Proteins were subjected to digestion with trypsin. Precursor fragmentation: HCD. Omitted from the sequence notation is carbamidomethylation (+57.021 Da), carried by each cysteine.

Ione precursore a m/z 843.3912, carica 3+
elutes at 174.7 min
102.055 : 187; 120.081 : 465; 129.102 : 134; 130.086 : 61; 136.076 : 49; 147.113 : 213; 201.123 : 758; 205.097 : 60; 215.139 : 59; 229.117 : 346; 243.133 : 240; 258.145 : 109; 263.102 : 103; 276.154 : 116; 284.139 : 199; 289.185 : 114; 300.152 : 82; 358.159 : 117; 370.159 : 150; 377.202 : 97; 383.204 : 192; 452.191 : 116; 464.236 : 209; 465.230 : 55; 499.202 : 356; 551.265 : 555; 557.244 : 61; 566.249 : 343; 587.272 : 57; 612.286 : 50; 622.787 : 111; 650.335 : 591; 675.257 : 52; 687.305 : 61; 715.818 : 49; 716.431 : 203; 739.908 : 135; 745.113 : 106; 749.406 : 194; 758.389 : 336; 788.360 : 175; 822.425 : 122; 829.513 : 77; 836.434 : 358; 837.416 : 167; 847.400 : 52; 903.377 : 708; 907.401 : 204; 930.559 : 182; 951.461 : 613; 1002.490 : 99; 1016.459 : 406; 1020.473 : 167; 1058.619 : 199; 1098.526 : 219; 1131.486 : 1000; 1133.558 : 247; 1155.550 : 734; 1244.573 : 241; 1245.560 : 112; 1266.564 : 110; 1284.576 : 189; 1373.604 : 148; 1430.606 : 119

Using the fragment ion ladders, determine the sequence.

The precursor is at m/z 843.3912, its charge is 3+, and its neutral mass is 2527.152 Da.

The y-ion series, read from the C-terminus, with a start of 19.018 (water plus a proton):
y1 147.113: +128.095 = K
y2 276.154: +129.041 = E
y3 377.202: +101.048 = T
y4 464.236: +87.034 = S
y5 551.265: +87.029 = S
y6 650.335: +99.070 = V
y7 749.406: +99.071 = V
y8 836.434: +87.028 = S
y9 951.461: +115.027 = D
y10 1098.526: +147.065 = F
y11 1155.550: +57.024 = G
y12 1284.576: +129.026 = E
Going from the last y ion to the whole peptide (MH+): 1243.58 = a gap, not read here

b series, N-terminal end first, starting from the mass of a proton (1.007):
b2 229.117: +228.110 = a gap consistent with D + L/I, or E + V, or M + P
b? 587.272: +358.155 = a gap, not read here
b? 788.360: +201.088 = a gap consistent with N + S
b? 903.377: +115.017 = D
b? 1016.459: +113.082 = L/I
b? 1131.486: +115.027 = D
b? 1244.573: +113.087 = L/I
b? 1373.604: +129.031 = E

Reading, N- to C-terminus: {228.110}{358.155}{201.088}DLDLEGFDSVVSSTEK (unresolved stretches are given as masses). L = Leu or Ile.

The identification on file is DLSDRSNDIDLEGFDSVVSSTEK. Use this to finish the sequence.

Gap 228.110 -> DL (228.111)
Gap 358.155 -> SDR (358.160)
Gap 201.088 -> SN (201.075)
Whole peptide: calculated 2527.156 Da, measured 2527.152.

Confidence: confident
Annotated peaks:
mz,ion
147.113,y1
276.154,y2
377.202,y3
464.236,y4
551.265,y5
650.335,y6
749.406,y7
836.434,y8
951.461,y9
1098.526,y10
1155.550,y11
1284.576,y12
229.117,b2
587.272,b5
788.360,b7
903.377,b8
452.191,b8++
1016.459,b9
1131.486,b10
566.249,b10++
1244.573,b11
622.787,b11++
1373.604,b12
687.305,b12++
715.818,b13++
129.102,y1-H2O
130.086,y1-NH3
258.145,y2-H2O
1266.564,y12-H2O
557.244,b10-H2O++
201.123,a2
205.097,internal GF
215.139,internal LE-CO
243.133,internal LE
263.102,internal FD
300.152,internal LEG
358.159,internal DLE
102.055,imm E
120.081,imm F